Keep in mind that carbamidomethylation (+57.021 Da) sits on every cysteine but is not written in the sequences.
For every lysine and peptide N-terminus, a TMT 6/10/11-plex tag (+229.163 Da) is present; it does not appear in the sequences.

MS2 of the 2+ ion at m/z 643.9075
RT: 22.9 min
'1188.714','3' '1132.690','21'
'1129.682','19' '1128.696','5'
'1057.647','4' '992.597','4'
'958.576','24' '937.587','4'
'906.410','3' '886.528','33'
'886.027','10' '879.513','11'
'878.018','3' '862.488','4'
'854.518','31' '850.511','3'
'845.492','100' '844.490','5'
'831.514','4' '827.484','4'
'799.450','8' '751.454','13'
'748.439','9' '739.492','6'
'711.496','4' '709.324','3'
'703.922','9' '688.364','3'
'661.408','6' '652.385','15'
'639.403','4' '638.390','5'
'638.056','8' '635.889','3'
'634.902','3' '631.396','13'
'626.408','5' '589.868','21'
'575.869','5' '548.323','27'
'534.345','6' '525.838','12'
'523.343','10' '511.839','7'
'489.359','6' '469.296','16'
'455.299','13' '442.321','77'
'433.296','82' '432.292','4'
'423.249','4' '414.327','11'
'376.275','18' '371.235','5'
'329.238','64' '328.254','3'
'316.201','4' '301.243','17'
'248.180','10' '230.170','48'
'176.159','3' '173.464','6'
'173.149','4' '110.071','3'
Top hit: VLPDVTGK
Match confidence: outside chance
Other contenders: VLDPVTGK [outside chance]
These differ by one swap of neighbours.
Peak assignments (best match):
230.170	cleaved tag
301.243	a1
329.238	b1
376.275	y1
414.327	a2
423.249	y6²⁺
433.296	y2
442.321	b2
534.345	y3
634.902	precursor-H2O²⁺
748.439	y5
827.484	y6-H2O
845.492	y6
854.518	b6
958.576	y7

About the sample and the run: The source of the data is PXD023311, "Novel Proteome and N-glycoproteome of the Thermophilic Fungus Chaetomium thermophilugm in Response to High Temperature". The sample was obtained from Thermochaetoides thermophila. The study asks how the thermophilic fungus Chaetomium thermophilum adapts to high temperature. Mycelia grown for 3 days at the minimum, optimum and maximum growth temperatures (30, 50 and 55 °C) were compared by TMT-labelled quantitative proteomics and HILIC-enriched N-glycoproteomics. Sample details: strain: CGMCC 3.17990; material: mycelium; medium: CCM medium; time: 3 days growth; temperature: 30, 50 and 55 °C mixed in one TMT set; fraction: 10. The proteins had been digested by trypsin. Instrument: Q Exactive Plus (fragmentation by HCD).